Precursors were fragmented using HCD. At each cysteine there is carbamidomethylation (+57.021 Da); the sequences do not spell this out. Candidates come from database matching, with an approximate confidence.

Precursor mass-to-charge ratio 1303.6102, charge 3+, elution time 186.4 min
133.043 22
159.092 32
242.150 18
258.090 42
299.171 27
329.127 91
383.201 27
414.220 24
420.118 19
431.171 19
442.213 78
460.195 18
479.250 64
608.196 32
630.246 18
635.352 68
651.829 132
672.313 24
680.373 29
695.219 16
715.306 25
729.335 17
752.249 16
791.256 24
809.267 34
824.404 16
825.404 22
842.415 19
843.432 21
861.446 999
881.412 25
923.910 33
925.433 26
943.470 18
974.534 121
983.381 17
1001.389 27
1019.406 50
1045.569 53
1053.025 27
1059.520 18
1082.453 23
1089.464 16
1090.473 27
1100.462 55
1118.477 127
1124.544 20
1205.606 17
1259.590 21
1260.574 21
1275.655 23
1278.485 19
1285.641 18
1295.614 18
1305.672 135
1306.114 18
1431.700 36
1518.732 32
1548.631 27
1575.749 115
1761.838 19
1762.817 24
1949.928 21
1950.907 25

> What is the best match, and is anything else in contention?
STCSGDSGGPLVCNGVLQGITSWGSEPCALPERPSLY - secure, 99%

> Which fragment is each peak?
y(4) 479.25, y(5) 635.35, y(7) 861.45, y(8) 974.53, y(9) 1045.57, y(10) 1205.61, y(11)²⁺ 651.83, y(12) 1431.70, y(13) 1518.73, y(14) 1575.75, y(15) 1761.84, y(15)²⁺ 881.41, y(17) 1949.93, y(20)²⁺ 1124.54, b(6) 608.20, b(7) 695.22, b(8) 752.25, b(9) 809.27, b(11) 1019.41, b(12) 1118.48, b(13) 1278.49, b(16) 1548.63, y(7)-H2O 843.43, y(11)-NH3 1285.64, b(9)-H2O 791.26, b(11)-H2O 1001.39, b(12)-H2O 1100.46, int. LQ 242.15, int. PC 258.09, int. LQG 299.17, int. PCA 329.13, int. PER 383.20, int. CSGD 420.12, int. VCNG 431.17, int. PCAL 442.21, int. PERPSL 680.37, imm. C(cam) 133.04, imm. W 159.09

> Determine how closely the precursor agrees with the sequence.
From the calculated m/z, 1303.6011, an error of +7.0 ppm follows.